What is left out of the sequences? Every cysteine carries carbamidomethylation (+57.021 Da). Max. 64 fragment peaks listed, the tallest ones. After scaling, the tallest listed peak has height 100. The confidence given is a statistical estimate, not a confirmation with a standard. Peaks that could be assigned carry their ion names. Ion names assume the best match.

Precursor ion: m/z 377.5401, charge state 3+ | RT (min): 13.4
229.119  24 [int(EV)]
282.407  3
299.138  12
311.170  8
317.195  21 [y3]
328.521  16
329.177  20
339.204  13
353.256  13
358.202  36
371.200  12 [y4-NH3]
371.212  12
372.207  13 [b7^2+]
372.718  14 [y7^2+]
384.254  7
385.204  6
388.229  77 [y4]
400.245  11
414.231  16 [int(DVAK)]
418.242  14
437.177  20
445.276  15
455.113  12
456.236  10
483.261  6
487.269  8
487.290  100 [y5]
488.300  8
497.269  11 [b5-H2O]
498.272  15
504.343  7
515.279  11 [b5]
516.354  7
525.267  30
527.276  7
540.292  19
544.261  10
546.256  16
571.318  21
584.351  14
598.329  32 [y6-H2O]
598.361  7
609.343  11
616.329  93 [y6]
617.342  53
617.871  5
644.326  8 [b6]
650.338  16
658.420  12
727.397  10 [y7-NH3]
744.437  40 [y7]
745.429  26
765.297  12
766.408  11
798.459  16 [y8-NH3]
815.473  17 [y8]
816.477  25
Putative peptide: TDVAKEVAAAR (confidence 0.99)
Modifications: none; Formula: C47H83N15O17; Theoretical neutral mass: 1129.6091 Da; Precursor error: -9.4 ppm; Intensity explained: 47%; Source protein: DCC-interacting protein 13-beta (Appl2, B4F779); Position in protein: 161-171; Residues whose order the peaks leave open: T1-V3, A9-R11

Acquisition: The material is from Rattus norvegicus. Proteins were proteolysed with trypsin. Recorded on timsTOF Pro.